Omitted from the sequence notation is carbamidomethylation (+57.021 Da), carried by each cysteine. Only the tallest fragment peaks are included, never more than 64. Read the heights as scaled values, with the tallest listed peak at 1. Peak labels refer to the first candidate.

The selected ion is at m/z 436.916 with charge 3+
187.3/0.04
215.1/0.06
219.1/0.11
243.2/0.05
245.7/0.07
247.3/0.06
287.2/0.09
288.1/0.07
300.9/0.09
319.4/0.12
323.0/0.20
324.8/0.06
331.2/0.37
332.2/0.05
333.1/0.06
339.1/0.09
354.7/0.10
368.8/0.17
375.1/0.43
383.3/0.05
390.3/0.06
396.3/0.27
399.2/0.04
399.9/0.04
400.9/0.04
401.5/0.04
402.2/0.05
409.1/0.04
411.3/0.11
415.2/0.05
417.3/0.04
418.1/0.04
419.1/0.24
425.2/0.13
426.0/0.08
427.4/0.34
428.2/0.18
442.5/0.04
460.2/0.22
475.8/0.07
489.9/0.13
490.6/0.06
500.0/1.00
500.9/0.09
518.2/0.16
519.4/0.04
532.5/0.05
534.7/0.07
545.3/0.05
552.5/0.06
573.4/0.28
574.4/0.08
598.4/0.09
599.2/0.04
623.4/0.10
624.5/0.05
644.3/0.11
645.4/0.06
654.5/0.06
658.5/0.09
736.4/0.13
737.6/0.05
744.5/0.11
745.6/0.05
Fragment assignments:
331.2 y3 +PSK
460.2 y4 +E
573.4 y5 +L
287.2 y5^2+
644.3 y6 +A
323.0 y6^2+
396.3 y7^2+ +F
598.4 y11^2+
518.2 b5
333.1 b6^2+ +F
736.4 b7 +A
368.8 b7^2+
425.2 b8^2+ +L
489.9 b9^2+ +E
519.4 b5 iso1
574.4 y5 iso1
645.4 y6 iso1
737.6 b7 iso1
Peptide: LPHAVFALEPSK (prob. 0.99)
PTMs: none | Molecular formula: C62H97N15O16 | Monoisotopic mass: 1307.7238 Da | Share of listed intensity explained: 35% | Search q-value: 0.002 | Measured neutral mass: 1307.726 Da | Stretches of unproven order: P2-V5, P10-K12

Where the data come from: The digest was prepared with trypsin. MS2 resolution: low (0.5 m/z tolerance).